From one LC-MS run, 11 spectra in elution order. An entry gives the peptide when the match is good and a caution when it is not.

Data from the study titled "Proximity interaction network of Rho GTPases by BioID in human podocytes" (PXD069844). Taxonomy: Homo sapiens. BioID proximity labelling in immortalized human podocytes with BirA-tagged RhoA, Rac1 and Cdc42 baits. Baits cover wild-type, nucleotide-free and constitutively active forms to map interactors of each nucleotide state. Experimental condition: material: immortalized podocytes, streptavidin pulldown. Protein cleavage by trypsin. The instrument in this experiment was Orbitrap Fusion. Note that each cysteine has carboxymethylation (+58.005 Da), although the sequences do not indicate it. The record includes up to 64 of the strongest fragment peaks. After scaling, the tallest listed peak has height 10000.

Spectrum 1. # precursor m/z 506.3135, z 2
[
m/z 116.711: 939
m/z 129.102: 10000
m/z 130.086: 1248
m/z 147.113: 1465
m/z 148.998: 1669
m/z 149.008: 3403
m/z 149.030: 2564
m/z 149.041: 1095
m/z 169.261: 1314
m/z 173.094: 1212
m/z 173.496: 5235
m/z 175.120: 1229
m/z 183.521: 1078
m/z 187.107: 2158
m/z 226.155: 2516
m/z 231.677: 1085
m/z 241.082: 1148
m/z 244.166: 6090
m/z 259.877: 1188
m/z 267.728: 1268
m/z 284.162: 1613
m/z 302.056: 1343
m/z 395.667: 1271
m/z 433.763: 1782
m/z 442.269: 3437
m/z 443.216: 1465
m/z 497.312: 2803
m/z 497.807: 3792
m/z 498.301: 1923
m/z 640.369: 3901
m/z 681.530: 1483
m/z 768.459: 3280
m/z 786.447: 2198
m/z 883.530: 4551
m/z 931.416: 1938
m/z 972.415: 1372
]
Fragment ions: 147.113 is y1, 244.166 is y2, 883.530 is y8, 442.269 is y8^2+, 768.459 is b7, 129.102 is y1-18, 130.086 is y1-17, 226.155 is y2-18, 497.312 is p-18^2+, 497.807 is p-17^2+
First choice: KIADQVIPK (prob. 55%)

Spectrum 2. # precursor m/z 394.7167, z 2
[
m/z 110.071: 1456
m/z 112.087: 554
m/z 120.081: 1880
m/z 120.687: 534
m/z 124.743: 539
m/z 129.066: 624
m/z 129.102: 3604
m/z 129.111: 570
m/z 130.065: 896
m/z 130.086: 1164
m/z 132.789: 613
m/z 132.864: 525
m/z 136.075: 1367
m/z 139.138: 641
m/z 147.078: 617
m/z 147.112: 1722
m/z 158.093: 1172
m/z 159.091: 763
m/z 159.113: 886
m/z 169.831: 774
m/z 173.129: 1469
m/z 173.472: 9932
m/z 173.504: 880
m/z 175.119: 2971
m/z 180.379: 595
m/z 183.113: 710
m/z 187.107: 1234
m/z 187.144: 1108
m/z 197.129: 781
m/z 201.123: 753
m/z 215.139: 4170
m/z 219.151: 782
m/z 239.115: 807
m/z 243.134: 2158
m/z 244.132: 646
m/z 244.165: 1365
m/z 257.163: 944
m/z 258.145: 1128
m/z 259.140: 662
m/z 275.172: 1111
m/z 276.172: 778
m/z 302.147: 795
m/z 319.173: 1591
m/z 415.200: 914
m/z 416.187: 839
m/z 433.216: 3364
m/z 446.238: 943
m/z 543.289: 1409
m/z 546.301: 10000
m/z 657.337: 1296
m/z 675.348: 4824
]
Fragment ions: 175.119 is y1, 319.173 is y3, 433.216 is y4, 546.301 is y5, 675.348 is y6, 243.134 is b2, 158.093 is y1-17, 302.147 is y3-17, 415.200 is y4-18, 416.187 is y4-17, 657.337 is y6-18, 215.139 is a2, 112.087 is immonium R-17
First choice: LELNSGR (prob. 90%)
Residues the ladder does not order: S5-G6

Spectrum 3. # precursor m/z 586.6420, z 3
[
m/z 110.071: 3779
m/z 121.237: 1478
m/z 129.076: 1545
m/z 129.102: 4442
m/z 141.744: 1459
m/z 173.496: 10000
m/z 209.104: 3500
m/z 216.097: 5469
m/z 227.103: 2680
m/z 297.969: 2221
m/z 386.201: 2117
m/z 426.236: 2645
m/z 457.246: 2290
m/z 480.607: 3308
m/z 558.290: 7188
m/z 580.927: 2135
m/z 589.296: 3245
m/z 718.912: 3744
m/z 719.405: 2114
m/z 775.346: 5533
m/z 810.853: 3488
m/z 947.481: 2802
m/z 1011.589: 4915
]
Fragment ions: no ion series assigned
First choice: not identified

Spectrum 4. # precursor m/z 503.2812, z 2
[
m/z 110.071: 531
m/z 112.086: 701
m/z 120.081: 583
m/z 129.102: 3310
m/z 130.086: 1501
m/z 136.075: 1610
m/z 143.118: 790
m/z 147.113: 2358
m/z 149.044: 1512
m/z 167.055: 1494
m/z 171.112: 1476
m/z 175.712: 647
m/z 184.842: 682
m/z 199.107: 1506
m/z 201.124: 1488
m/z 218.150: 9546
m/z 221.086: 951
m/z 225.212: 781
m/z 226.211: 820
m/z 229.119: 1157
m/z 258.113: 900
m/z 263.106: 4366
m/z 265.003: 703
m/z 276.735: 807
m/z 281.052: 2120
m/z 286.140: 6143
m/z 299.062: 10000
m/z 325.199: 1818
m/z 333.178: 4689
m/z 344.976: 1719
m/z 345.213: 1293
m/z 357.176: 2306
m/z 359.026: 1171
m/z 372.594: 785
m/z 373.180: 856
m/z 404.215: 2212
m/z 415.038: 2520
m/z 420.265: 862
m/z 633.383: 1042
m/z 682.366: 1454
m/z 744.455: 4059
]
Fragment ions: no ion series assigned
First choice: not identified

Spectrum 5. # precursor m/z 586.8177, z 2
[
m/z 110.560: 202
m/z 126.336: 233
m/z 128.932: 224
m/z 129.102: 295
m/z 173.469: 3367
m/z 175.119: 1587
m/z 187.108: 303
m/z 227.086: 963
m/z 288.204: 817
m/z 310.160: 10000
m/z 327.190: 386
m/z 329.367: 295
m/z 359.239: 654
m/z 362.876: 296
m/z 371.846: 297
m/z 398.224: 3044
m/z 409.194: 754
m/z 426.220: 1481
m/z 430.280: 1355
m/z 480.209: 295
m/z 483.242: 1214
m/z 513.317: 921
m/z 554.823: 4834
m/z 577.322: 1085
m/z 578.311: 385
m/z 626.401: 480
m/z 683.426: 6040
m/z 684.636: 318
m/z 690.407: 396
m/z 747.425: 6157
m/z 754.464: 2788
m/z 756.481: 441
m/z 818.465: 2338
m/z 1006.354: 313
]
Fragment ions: no ion series assigned
First choice: unidentified

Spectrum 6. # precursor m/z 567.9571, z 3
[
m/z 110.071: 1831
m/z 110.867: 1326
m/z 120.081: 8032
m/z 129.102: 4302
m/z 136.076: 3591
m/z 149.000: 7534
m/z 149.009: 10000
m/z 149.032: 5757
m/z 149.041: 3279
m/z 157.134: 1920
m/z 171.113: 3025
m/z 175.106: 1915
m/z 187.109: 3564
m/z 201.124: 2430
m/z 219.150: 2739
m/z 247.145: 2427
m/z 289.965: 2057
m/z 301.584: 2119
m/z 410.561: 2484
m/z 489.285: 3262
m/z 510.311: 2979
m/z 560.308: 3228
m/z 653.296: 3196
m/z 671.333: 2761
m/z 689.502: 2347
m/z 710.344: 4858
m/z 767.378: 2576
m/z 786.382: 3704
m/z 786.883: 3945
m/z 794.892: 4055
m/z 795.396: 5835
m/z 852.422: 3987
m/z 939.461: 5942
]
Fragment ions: 489.285 is y4, 852.422 is y7, 939.461 is y8, 653.296 is y11^2+, 794.892 is y14^2+, 171.113 is b2, 786.382 is y14-17^2+, 110.071 is immonium H, 120.081 is immonium F, 786.883 is y14-17^2+ M+1, 795.396 is y14^2+ M+1
First choice: LGLLDNHSSEFNVTR (prob. 90%)
Residues the ladder does not order: D5-H7, S9-F11, N12-R15

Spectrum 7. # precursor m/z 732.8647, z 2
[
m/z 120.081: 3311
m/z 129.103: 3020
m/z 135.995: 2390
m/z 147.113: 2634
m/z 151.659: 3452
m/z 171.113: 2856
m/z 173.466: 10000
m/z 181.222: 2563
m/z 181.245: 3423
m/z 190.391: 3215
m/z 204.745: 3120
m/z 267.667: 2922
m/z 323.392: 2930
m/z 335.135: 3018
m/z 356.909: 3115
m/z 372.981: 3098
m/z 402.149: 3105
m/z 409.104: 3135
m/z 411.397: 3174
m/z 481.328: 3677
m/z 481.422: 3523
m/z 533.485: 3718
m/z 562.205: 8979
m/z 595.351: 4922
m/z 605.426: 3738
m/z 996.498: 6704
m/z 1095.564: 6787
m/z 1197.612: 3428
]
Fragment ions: no ion series assigned
First choice: no confident match

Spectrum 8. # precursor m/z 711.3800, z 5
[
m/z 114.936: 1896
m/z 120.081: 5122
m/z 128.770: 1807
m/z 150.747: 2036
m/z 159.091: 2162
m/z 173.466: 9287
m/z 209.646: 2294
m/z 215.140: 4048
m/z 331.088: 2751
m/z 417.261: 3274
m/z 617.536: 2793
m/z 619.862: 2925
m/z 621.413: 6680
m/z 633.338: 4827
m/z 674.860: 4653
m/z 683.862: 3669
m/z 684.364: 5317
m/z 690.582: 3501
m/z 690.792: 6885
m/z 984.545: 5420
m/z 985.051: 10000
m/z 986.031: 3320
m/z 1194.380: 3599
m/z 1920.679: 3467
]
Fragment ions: no ion series assigned
First choice: not identified

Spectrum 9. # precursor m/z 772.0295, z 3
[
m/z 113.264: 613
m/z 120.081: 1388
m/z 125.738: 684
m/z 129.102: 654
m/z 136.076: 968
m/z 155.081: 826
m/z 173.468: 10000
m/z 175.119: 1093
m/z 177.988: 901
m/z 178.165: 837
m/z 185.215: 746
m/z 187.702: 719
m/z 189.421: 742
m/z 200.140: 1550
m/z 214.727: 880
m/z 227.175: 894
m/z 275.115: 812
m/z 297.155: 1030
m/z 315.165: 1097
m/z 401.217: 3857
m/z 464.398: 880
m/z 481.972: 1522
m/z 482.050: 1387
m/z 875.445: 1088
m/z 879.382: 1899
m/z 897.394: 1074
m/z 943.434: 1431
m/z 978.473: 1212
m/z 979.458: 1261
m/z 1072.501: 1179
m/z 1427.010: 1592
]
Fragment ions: 175.119 is y1, 401.217 is y3, 943.434 is y7, 1072.501 is y8, 897.394 is b8, 879.382 is b8-18, 120.081 is immonium F
First choice: DVHEDSLTVVFENNWQPER (prob. 90%)
Residues the ladder does not order: D1-T8, V9-F11, N13-Q16, P17-E18

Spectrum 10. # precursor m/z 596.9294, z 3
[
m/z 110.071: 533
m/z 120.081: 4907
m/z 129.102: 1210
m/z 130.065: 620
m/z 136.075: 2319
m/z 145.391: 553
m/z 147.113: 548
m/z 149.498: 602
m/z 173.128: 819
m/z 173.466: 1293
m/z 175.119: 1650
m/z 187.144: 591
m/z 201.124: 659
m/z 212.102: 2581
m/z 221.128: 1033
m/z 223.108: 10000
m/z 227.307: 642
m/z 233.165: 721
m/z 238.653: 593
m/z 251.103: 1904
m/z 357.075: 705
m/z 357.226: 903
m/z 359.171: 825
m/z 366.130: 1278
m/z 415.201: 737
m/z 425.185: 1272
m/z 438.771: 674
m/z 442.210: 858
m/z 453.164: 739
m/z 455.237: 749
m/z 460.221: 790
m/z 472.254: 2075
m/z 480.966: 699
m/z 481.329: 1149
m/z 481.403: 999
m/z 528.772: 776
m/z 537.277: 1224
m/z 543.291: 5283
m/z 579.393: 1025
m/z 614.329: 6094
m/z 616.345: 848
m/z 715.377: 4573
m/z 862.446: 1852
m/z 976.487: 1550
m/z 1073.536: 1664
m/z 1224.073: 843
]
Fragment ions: no ion series assigned
First choice: unassigned

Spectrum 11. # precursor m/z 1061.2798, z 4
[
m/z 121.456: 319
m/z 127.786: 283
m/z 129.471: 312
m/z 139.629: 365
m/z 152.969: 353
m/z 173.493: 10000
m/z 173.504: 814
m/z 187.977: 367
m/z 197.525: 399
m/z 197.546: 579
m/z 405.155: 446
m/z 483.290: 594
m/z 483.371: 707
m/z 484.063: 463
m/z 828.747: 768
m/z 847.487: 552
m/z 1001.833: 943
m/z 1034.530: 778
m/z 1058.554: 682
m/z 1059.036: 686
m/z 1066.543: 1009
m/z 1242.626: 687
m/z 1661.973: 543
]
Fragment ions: no ion series assigned
First choice: no confident match